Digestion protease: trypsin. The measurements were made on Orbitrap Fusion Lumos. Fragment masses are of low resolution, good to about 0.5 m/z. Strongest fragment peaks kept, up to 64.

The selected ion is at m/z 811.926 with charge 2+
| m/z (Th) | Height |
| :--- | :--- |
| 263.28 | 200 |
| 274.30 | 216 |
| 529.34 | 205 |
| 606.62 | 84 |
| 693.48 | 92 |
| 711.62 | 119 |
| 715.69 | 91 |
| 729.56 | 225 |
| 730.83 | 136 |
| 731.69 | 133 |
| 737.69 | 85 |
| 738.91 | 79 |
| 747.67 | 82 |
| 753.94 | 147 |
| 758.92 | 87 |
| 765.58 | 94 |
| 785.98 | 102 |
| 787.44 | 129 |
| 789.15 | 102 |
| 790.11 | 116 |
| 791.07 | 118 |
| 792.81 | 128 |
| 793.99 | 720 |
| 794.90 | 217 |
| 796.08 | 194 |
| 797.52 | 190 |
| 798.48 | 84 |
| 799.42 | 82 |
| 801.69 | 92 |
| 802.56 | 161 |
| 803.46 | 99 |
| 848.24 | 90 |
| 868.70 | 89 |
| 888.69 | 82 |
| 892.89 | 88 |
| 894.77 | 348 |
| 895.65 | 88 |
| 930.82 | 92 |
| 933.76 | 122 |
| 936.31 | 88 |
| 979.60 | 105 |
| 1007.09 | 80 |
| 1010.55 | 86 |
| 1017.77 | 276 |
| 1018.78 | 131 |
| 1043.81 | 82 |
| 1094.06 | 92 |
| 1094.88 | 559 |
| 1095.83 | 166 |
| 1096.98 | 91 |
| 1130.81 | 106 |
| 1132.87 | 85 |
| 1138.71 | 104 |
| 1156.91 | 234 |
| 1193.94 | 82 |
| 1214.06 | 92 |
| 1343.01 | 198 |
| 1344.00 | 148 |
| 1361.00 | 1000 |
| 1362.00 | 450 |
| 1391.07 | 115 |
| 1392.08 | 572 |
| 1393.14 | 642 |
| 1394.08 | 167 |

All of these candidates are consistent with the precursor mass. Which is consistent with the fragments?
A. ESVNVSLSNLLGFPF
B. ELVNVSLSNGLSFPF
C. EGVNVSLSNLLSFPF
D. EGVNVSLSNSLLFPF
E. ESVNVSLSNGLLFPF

ESVNVSLSNLLGFPF, listed as A. Ion matches (b and y): 13 for A, 4 for B, 4 for C, 4 for D and 11 for E.

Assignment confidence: almost certain, 99%
Ions assigned: 1361.00 (b(13)); 1094.88 (y(10)); 1362.00 (b(13) M+1); 894.77 (y(8)); 1156.91 (b(11)); 729.56 (b(7)); 263.28 (y(2)); 1343.01 (b(13)-H2O); 1095.83 (y(10) M+1); 1344.00 (b(13)-H2O M+1); 711.62 (b(7)-H2O); 930.82 (b(9)); 895.65 (y(8) M+1); 1043.81 (b(10)); 1193.94 (y(11))